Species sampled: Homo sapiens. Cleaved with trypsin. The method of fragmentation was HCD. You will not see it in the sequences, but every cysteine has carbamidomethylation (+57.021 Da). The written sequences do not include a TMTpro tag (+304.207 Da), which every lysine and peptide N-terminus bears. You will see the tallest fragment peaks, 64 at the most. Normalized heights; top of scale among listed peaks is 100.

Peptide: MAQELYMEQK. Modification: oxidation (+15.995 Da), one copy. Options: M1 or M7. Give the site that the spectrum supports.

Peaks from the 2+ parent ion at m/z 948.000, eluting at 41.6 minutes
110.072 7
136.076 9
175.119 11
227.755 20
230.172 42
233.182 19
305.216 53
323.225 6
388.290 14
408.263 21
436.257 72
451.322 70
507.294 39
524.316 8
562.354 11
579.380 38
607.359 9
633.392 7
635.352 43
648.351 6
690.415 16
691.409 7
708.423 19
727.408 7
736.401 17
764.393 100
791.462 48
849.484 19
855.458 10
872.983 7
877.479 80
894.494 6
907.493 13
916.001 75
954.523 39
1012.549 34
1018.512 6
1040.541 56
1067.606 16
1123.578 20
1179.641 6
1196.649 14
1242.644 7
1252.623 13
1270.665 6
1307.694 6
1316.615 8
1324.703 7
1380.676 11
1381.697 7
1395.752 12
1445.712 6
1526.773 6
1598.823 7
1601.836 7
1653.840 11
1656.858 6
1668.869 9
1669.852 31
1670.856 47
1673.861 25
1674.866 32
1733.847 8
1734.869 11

On the basis of b1 at 436.257, b4 at 764.393 and b5 at 877.479, the site that fits is M7, not M1. Position of the modification: M7. Written out: MAQELYM[Oxidation]EQK.

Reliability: 99%
Peak assignments:
imm. Y: 136.076
intact tag: 305.216
a1: 408.263
b1: 436.257
y1: 451.322
b2: 507.294
y2-NH3: 562.354
y2: 579.380
a3: 607.359
b3: 635.352
y3-H2O: 690.415
y3: 708.423
a4: 736.401
b4: 764.393
y4-CH4SO: 791.462
a5: 849.484
y4: 855.458
b5: 877.479
parent-CH4SO^2: 916.001
y5-CH4SO: 954.523
a6: 1012.549
y5: 1018.512
b6: 1040.541
y6-CH4SO: 1067.606
b7-CH4SO: 1123.578
y7-CH4SO: 1196.649
y7-H2O: 1242.644
b8-CH4SO: 1252.623
b8: 1316.615
y8-CH4SO: 1324.703
b9-CH4SO: 1380.676
y9-CH4SO: 1395.752